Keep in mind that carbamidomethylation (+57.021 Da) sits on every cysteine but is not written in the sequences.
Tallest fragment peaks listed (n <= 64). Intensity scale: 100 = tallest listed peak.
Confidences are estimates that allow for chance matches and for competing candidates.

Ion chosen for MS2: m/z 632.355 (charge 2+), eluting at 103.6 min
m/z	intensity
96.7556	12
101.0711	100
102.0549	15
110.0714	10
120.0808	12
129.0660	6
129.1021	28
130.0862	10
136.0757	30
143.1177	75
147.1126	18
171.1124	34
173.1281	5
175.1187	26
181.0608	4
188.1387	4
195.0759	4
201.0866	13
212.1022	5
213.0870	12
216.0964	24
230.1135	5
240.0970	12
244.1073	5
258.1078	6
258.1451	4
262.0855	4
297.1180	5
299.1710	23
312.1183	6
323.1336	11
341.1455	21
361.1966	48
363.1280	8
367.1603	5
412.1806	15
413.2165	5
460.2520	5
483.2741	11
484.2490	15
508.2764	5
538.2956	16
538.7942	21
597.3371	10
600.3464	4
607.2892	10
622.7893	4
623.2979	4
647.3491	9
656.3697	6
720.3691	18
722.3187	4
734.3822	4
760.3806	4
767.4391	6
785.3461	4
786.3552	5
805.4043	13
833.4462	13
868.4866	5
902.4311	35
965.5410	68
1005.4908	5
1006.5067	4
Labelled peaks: 147.1126: y1 +K; 413.2165: y3 +HE; 484.2490: y4 +A; 597.3371: y5 +L; 767.4391: y7 +GL; 868.4866: y8 +T; 965.5410: y9 +P; 483.2741: y9 2+; 171.1124: b2 +GI; 299.1710: b3 +Q; 129.1021: y1-H2O; 130.0862: y1-NH3; 258.1451: y2-H2O; 538.2956: y10-H2O 2+; 538.7942: y10-NH3 2+; 143.1177: a2; 101.0711: Imm-Q; 102.0549: Imm-E; 110.0714: Imm-H
First choice: GIQPTGLLAHEK (0.99)
Intensity explained: 50%
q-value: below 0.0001
Residues the ladder does not order: G1-I2, G6-L7, H10-E11

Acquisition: Sampled organism(s): Trichoplax sp. H2. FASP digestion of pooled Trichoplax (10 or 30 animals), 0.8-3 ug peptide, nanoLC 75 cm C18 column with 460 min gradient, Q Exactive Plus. Sample conditions: material: whole animals. Enzyme: trypsin. Fragmentation method: HCD.